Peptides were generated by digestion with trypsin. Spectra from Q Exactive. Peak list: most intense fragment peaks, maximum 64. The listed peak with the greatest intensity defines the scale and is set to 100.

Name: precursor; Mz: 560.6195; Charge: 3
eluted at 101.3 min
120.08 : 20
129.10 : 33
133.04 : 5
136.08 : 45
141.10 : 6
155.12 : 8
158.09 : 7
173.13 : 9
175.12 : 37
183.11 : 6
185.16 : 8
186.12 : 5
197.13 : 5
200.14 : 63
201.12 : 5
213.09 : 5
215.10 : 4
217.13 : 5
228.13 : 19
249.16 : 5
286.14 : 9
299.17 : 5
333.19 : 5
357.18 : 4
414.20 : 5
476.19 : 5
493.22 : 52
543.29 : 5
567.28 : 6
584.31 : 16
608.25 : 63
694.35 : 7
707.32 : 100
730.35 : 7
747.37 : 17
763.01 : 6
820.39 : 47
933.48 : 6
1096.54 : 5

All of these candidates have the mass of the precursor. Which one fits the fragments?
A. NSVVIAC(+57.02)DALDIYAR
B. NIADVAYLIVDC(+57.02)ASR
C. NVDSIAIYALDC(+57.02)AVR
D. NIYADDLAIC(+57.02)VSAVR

Pick B, NIADVAYLIVDC(+57.02)ASR.

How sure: 0.99
Peak annotations: {"C(cam) immonium": 133.04, "Y immonium": 136.08, "y1-NH3+": 158.09, "y1+": 175.12, "a2+": 200.14, "int(DV)": 215.10, "b2+": 228.13, "int(ADV)": 286.14, "b3+": 299.17, "y3+": 333.19, "int(ADVA)": 357.18, "b4+": 414.20, "y4-NH3+": 476.19, "y4+": 493.22, "b6-NH3+": 567.28, "b6+": 584.31, "y5+": 608.25, "y6+": 707.32, "b7+": 747.37, "y7+": 820.39, "y8+": 933.48, "y9+": 1096.54}